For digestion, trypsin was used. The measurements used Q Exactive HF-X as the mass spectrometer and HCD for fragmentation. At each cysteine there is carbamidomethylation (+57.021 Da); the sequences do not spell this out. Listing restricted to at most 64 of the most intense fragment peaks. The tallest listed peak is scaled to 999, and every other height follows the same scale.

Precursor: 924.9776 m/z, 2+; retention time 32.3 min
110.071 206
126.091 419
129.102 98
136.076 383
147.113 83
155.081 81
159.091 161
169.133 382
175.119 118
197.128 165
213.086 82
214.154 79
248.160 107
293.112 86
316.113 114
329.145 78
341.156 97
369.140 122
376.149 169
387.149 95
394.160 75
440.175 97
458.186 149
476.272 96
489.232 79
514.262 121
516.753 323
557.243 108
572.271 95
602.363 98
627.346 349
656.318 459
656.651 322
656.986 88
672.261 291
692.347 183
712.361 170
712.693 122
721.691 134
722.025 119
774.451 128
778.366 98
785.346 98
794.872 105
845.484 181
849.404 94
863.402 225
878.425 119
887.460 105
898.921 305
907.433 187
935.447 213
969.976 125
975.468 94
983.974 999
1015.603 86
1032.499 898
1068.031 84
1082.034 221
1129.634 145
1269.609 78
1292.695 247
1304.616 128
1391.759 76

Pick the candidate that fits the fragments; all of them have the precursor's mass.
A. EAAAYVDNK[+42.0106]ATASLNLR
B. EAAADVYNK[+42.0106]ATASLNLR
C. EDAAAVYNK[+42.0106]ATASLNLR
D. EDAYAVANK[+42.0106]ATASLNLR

Best fit: C
Totals of matched b and y ions: 6 for A, 9 for B, 11 for C and 7 for D.

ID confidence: very strong
Identified fragments:
mz,ion
126.09,imm K(ac)-NH3
136.08,imm Y
175.12,y1
316.11,b3
369.14,b4-H2O
387.15,b4
440.18,b5-H2O
458.19,b5
602.36,y5
774.45,y7
845.48,y8
1015.60,y9
1129.63,y10
1292.70,y11
1391.76,y12